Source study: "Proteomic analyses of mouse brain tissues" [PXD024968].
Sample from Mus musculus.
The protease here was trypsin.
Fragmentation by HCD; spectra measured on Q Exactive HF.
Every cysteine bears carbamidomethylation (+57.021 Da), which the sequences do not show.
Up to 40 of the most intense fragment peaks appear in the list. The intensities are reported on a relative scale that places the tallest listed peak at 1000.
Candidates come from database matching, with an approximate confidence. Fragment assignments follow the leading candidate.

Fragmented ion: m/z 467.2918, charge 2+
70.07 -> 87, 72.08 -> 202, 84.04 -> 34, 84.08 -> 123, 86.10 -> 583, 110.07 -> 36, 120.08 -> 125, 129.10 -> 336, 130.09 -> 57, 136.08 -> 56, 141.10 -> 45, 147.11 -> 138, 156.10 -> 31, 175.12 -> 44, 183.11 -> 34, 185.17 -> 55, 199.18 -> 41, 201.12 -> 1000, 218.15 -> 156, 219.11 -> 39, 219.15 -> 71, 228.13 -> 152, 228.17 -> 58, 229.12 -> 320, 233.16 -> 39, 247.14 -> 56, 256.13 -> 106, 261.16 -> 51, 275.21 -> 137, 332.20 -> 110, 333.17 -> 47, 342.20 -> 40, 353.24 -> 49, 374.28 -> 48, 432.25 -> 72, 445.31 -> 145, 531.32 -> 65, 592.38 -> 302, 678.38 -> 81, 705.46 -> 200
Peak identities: a2 201.12; imm(L/I) 86.10; y1-H2O 129.10; b2 229.12; y5 592.38; imm(V) 72.08; y6 705.46; y4 445.31; y1 147.11; y2 275.21; imm(F) 120.08; imm(K-NH3) 84.08; internal IFA 332.20; internal VK 228.17; y1-NH3 130.09; internal IF 261.16; y6²⁺ 353.24; y3 374.28; b3 342.20; internal FA 219.11; internal IF-CO 233.16
Ranking:
1. DIIFAVKK 99%
Molecular formula: C45H76N10O11; Monoisotopic mass: 932.5695 Da; Precursor error: -0.5 ppm; Explained intensity: 76%; From protein: Pyruvate dehydrogenase E1 component subunit beta, mitochondrial (Pdhb, Q9D051); Protein positions: 348-355